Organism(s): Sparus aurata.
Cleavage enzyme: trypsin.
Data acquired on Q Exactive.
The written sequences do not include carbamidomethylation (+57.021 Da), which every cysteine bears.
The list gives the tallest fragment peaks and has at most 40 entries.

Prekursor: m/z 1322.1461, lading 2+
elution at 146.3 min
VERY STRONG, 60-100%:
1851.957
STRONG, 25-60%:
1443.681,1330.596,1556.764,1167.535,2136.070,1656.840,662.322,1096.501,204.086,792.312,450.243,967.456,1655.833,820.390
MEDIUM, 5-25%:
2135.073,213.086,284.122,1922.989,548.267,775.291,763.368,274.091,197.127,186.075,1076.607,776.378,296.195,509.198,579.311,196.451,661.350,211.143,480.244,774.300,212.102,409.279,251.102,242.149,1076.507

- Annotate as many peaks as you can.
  [(197.127, "int. PV"), (212.102, "int. NP"), (213.086, "int. PD"), (251.102, "b2"), (284.122, "int. PDA"), (296.195, "int. PVV"), (409.279, "int. PVVI"), (450.243, "y3"), (480.244, "int. PDAPV"), (509.198, "b5"), (579.311, "int. PDAPVV"), (662.322, "y5"), (763.368, "y6"), (774.300, "b8-H2O"), (775.291, "b8-NH3"), (792.312, "b8"), (820.390, "y7"), (967.456, "y8"), (1096.501, "y9"), (1167.535, "y10"), (1330.596, "y11"), (1443.681, "y12"), (1556.764, "y13"), (1655.833, "y14"), (1656.840, "y14 iso1"), (1851.957, "y16"), (1922.989, "y17"), (2135.073, "y19"), (2136.070, "y19 iso1")]

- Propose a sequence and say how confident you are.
  1. YSGSNPDAPVVILYAEFGTPDFQR (confidence 0.99)

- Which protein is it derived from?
  UDP-glucose ceramide glucosyltransferase-like 1 (UGGT1, A0A671YMB6), residues 177 to 200.

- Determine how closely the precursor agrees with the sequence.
  By calculation the m/z is 1322.1399, which means an error of +4.7 ppm.